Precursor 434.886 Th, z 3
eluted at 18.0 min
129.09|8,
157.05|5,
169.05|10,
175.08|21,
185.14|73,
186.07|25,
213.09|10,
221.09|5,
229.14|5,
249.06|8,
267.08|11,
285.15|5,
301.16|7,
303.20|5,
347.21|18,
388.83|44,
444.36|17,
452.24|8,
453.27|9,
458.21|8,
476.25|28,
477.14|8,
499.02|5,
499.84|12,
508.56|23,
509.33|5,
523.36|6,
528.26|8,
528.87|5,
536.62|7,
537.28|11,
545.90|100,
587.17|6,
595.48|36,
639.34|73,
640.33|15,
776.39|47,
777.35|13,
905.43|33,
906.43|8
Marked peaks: {"y1-H2O+": 157.05, "y1+": 175.08, "a2+": 185.14, "b2+": 213.09, "y2-NH3+": 229.14, "y3+": 347.21, "y6++": 388.83, "y7-H2O++": 444.36, "y7++": 453.27, "y4-H2O+": 458.21, "y4+": 476.25, "y4+ M+1": 477.14, "y9++": 545.90, "y10++": 595.48, "y5+": 639.34, "y5+ M+1": 640.33, "y6+": 776.39, "y6+ M+1": 777.35, "y7+": 905.43, "y7+ M+1": 906.43}
Suggested sequence: IVGQEHYETAR (near certain)
Modifications: none; Molecular formula: C56H87N17O19; Share of listed intensity explained: 76%; Bond coverage: 8 of 10; Protein match: ATP synthase subunit beta (atpD, A0A147J474); Neutral mass: 1301.636 Da; Order not fixed by the main ion series: G3-Q4, T9-A10

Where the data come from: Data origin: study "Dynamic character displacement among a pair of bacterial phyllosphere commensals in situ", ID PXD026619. Species listed for the study: Rhizobium sp. Leaf68 and Sphingomonas sp. Leaf257. Two leaf commensal bacteria, Sphingomonas Leaf257 and Rhizobium Leaf68, were recovered from Arabidopsis phyllosphere after mono- or co-colonization and their proteomes compared. Growth on agar served as a reference to in planta conditions. The aim was to test whether co-occurrence shifts proteome allocation. The peptides come from proteins digested with trypsin. Acquisition: HCD on Orbitrap Fusion. The fragment scans are low resolution (about ±0.5 m/z).